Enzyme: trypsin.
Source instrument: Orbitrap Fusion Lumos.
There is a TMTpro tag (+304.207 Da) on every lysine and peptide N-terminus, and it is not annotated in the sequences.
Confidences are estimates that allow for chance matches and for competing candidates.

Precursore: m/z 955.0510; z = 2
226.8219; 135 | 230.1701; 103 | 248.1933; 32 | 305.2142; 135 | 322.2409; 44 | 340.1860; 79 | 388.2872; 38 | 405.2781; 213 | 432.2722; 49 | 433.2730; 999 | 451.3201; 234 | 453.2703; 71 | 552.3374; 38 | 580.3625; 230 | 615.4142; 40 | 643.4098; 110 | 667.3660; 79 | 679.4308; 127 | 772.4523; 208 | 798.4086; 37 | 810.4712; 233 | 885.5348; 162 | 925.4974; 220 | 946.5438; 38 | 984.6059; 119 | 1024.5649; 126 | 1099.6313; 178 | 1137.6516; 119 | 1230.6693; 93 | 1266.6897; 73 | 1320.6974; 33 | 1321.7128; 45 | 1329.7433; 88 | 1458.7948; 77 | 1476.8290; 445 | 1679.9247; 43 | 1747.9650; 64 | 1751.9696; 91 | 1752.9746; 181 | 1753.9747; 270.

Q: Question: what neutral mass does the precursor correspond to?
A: 1908.087 Da, found by subtracting 1.00728 from the m/z and multiplying the difference by 2.

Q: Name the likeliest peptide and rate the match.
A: QPLELVDMVEK (near certain)

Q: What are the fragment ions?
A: tag ion (305.2142), internal-PLE (340.1860), a1 (405.2781), b1 (433.2730), y1 (451.3201), internal-PLEL (453.2703), internal-PLELV (552.3374), y2 (580.3625), a3 (615.4142), b3 (643.4098), internal-PLELVD (667.3660), y3 (679.4308), b4 (772.4523), y4 (810.4712), b5 (885.5348), y5 (925.4974), precursor-17^2+ (946.5438), b6 (984.6059), y6 (1024.5649), b7 (1099.6313), y7 (1137.6516), b8 (1230.6693), y8 (1266.6897), b9 (1329.7433), b10 (1458.7948), y10 (1476.8290)

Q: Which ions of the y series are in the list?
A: y1, y2, y3, y4, y5, y6, y7, y8 and y10.

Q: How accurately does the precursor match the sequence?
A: Calculated m/z 955.0516 implies an error of -0.7 ppm.

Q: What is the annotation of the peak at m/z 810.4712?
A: The signal at m/z 810.4712 is annotated y4: the last 4 residues (MVEK), charge 1+.